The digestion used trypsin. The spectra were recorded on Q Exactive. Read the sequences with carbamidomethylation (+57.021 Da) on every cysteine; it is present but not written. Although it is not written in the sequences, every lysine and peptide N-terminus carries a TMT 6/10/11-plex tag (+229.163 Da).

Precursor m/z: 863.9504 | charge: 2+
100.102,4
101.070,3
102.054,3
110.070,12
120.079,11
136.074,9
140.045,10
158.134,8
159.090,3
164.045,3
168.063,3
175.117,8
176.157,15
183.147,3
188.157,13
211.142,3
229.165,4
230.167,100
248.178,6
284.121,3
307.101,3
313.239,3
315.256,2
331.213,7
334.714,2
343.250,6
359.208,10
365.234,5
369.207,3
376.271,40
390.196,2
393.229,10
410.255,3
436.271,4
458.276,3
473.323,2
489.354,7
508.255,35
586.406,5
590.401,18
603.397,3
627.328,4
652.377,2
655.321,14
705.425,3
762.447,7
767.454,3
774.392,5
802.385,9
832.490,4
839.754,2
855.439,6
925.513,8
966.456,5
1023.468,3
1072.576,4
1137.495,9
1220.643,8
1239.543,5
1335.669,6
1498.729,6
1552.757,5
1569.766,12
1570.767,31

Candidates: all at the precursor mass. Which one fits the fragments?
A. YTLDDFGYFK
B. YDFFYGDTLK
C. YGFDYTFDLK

B (YDFFYGDTLK). Matches (b and y ions) = 2 for A, 12 for B and 3 for C.

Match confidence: 0.99
Annotation: {"immonium F": 120.079, "immonium Y": 136.074, "cleaved tag": 230.167, "a1": 365.234, "y1": 376.271, "b1": 393.229, "y2": 489.354, "b2": 508.255, "y3": 590.401, "a3": 627.328, "b3": 655.321, "y4": 705.425, "y5": 762.447, "a4": 774.392, "b4": 802.385, "precursor-NH3++": 855.439, "y6": 925.513, "y7": 1072.576, "b7": 1137.495}